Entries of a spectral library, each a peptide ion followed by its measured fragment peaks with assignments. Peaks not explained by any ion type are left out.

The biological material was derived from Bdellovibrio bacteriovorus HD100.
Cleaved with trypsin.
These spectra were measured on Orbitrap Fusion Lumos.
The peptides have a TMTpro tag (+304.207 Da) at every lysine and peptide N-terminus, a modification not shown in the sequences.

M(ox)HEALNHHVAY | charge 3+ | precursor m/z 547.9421
110.0712 100 imm. H
182.0810 10 y1
209.1399 7 int HV-CO
237.1345 6 int HV
253.1183 7 y2
295.1581 23 b2^2
305.2145 6 tag ion
359.6792 27 b3^2
395.1978 22 b4^2
451.7409 8 b5^2
452.2500 20 b1
489.2443 6 y4
508.7612 28 b6^2
577.2903 35 b7^2
589.3071 9 b2
645.8209 4 b8^2
654.3508 2 b3-CH4SO
718.3503 3 b3
725.3948 3 b4-CH4SO
761.3903 2 a4
789.3887 3 b4
838.4711 3 b5-CH4SO
902.4723 5 b5
952.5175 14 b6-CH4SO
1016.5156 21 b6
1089.5786 3 b7-CH4SO
1153.5802 2 b7
P(correct): 99%